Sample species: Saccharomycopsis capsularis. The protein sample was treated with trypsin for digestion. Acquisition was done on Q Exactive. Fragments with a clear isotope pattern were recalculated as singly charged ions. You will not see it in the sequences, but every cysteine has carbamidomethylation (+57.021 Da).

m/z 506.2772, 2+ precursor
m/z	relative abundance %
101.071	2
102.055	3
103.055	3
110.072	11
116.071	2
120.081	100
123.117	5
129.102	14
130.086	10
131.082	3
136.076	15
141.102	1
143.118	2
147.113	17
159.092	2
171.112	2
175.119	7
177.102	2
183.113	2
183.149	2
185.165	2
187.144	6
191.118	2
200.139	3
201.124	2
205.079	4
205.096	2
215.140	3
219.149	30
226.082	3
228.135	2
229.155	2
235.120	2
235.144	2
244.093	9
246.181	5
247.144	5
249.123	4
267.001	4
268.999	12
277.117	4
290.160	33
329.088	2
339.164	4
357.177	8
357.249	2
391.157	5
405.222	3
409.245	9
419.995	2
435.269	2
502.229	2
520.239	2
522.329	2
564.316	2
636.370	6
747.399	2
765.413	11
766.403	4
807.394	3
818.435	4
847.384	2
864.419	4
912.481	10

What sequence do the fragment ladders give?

Given a precursor m/z of 506.2772 and a charge of 2+, the neutral mass equals 1010.540 Da.

The y series is read from the C-terminus and starts from water plus a proton (19.018):
y1 147.113: +128.095 = K
y2 246.181: +99.068 = V
y3 409.245: +163.064 = Y
y4 522.329: +113.084 = L/I
y5 636.370: +114.041 = N
y6 765.413: +129.043 = E
y7 912.481: +147.068 = F
Gap from the last y ion to MH+: 99.07 = V

Sequence matched: VFENIYVK (theoretical mass 1010.544 Da). Note that the steps do not separate L from I.

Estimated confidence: 99%
Peak labels: 147.113 -> y1, 246.181 -> y2, 409.245 -> y3, 522.329 -> y4, 636.370 -> y5, 765.413 -> y6, 912.481 -> y7, 247.144 -> b2, 129.102 -> y1-18, 130.086 -> y1-17, 229.155 -> y2-17, 747.399 -> y6-18, 219.149 -> a2, 200.139 -> internal-NI-28, 226.082 -> internal-EN-18, 228.135 -> internal-NI, 244.093 -> internal-EN, 249.123 -> internal-FE-28, 277.117 -> internal-FE, 339.164 -> internal-ENI-18, 357.177 -> internal-ENI, 520.239 -> internal-ENIY, 102.055 -> immonium E, 120.081 -> immonium F, 136.076 -> immonium Y